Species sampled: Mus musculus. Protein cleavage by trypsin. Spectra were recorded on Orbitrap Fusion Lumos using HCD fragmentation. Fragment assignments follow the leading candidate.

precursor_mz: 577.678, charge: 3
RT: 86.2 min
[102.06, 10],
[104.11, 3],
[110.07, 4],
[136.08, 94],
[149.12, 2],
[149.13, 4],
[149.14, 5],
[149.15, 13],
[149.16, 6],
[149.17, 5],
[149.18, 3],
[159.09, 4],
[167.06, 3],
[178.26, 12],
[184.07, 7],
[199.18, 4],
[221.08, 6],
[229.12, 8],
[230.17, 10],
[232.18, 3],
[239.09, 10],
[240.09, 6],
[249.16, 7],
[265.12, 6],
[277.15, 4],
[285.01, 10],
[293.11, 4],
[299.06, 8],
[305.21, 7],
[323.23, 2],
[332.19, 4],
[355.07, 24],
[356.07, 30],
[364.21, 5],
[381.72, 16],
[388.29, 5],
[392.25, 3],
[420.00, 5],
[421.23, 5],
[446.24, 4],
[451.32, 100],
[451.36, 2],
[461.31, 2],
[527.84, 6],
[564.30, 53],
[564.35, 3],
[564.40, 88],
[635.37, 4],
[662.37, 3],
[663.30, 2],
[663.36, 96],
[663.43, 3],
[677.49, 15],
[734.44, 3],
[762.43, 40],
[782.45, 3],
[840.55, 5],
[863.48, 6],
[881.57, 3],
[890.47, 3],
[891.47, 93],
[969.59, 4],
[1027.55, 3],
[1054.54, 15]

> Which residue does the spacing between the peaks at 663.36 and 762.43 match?
Delta = 99.07; match: valine (V) (residue mass 99.07).

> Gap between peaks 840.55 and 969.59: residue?
It works out to 129.04, which fits glutamate (E) (residue mass 129.04).

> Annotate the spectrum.
y1 at 451.32, y2 at 564.40, y3 at 677.49, y4 at 840.55, y5 at 969.59, b1 at 392.25, b3 at 564.30, b4 at 663.36, b5 at 762.43, b6 at 891.47, b7 at 1054.54, a4 at 635.37, a5 at 734.44, a6 at 863.48, internal-VE at 229.12, internal-YL-CO at 249.16, internal-EY-CO at 265.12, internal-YL at 277.15, internal-EY at 293.11, imm(E) at 102.06, imm(Y) at 136.08, cleaved tag at 305.21

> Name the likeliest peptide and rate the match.
1. [TMTpro]-SGDVVEYLLK[TMTpro] [0.99]

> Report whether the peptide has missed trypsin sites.
No, none.